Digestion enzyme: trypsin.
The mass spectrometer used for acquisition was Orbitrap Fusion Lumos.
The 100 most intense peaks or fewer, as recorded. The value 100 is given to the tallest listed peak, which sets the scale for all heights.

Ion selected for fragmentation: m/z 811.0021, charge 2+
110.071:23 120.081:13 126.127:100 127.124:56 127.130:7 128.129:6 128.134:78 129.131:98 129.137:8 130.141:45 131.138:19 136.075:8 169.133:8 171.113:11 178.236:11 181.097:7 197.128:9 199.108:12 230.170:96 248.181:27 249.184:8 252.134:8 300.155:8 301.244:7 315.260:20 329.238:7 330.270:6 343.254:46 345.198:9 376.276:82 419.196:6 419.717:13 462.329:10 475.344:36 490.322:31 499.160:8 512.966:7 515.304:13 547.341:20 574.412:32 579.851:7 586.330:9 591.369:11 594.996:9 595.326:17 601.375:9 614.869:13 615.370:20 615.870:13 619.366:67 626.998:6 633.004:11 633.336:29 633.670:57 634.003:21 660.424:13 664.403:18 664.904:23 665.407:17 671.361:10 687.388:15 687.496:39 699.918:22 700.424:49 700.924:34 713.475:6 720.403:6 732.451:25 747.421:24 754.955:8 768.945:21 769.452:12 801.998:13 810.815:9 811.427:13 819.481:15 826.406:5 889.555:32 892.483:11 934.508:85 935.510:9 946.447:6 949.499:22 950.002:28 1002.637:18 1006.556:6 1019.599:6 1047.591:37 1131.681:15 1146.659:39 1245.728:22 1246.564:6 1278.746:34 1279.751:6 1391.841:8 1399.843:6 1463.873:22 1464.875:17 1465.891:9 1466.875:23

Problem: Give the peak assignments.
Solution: y1 +K[TMT6plex] (376.276); y2 +V (475.344); y3 +V (574.412); y4 +I (687.496); y6 +SD (889.555); y7 +I (1002.637); y8 +E (1131.681); y9 +F (1278.746); b1 +[TMT6plex]-L (343.254); b2 +F (490.322); b3 +E (619.366); b4 +I (732.451); b5 +S (819.481); b6 +D (934.508); b7 +I (1047.591); b8 +V (1146.659); b9 +V (1245.728); a1 (315.260); a2 (462.329); a3 (591.369); a7 (1019.599); parent-18^2+ (801.998); imm(F) (120.081); tag ion (230.170); reporter (126.127); reporter (127.124); reporter (127.130); reporter (128.129); reporter (128.134); reporter (129.131); reporter (129.137); reporter (130.141); reporter (131.138); b6 isotope (935.510); y9 isotope (1279.751)

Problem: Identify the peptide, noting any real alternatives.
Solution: {"[TMT6plex]-LFEISDIVVK[TMT6plex]": "near certain, 99%"}

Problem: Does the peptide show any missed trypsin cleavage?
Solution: The peptide contains none.

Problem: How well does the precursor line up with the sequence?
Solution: By calculation the m/z is 811.0025, which means an error of -0.5 ppm.

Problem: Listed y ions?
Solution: y1, y2, y3, y4, y6, y7, y8 and y9.